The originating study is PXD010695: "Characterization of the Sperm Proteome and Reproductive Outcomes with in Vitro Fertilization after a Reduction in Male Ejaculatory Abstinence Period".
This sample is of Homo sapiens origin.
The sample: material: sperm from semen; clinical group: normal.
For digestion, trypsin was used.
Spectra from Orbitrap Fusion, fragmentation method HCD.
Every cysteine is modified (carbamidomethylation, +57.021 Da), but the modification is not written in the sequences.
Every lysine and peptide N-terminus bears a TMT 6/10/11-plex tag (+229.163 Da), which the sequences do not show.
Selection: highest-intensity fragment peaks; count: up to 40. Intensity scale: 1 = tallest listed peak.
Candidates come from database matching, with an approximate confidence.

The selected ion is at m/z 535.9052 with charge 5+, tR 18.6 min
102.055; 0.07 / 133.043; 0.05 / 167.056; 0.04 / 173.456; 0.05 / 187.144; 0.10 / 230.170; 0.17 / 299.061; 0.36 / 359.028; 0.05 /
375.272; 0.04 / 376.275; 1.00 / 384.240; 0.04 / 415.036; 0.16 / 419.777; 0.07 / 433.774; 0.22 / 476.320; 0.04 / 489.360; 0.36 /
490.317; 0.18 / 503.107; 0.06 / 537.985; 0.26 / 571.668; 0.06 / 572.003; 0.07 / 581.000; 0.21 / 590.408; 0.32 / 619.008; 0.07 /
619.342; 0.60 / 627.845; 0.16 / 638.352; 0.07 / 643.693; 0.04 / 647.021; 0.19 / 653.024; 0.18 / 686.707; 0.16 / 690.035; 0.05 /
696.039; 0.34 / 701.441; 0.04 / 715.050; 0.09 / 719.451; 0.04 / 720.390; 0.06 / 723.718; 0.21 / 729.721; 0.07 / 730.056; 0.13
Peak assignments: 102.055 [imm(E)]; 133.043 [imm(C(cam))]; 230.170 [whole tag]; 376.275 [y1]; 384.240 [b5(2+)]; 433.774 [b6(2+)]; 489.360 [y2]; 490.317 [b7(2+)]; 537.985 [b10(3+)]; 581.000 [b11(3+)]; 590.408 [y3]; 619.342 [b12(3+)]; 627.845 [b9(2+)]; 653.024 [b13(3+)]; 696.039 [b14(3+)]; 701.441 [y4-18]; 719.451 [y4]; 729.721 [b15(3+)]; 730.056 [b15(3+) isotope]
Match: QGRPVVICDKEDTETIK
Conf.: 0.99
Runners-up: none close
Matched intensity: 69%
Bond coverage: 11 of 16
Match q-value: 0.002
Protein: Glutamine--fructose-6-phosphate aminotransferase [isomerizing] 1 (GFPT1, Q06210)
Observed mass: 2674.490 Da